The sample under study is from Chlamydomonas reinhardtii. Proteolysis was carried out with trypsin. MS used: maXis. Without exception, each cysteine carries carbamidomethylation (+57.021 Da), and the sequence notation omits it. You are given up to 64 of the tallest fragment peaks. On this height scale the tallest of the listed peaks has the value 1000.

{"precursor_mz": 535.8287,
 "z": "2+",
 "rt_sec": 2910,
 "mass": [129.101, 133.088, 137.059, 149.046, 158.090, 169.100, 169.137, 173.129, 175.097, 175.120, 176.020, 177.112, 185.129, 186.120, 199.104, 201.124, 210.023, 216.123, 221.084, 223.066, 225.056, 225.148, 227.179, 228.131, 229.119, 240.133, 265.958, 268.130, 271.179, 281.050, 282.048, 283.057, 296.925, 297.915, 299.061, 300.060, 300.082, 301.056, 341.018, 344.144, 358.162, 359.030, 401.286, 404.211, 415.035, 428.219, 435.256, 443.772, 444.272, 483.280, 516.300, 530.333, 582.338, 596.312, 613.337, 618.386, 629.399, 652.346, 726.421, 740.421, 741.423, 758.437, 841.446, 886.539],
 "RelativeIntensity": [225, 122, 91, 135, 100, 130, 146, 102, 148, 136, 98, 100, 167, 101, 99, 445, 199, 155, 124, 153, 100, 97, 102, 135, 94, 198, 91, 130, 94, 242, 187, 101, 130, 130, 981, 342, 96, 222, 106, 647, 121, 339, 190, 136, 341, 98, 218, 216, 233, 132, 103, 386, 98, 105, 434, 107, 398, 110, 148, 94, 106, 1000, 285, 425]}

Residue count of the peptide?
A total of 9 residues.

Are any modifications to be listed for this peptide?
No.

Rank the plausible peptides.
ALKEVELLR, high

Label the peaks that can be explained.
ion	m/z
y1-NH3	158.090
y1	175.120
b2	185.129
y2-NH3	271.179
int(EVE)	358.162
y3	401.286
y7-NH3 2+	435.256
y7 2+	443.772
y7 2+ 13C	444.272
y4	530.333
y5	629.399
y6-H2O	740.421
y6-NH3	741.423
y6	758.437
y7	886.539

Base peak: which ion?
The m/z 758.437 peak is y6, meaning the last 6 residues (EVELLR), charge 1+.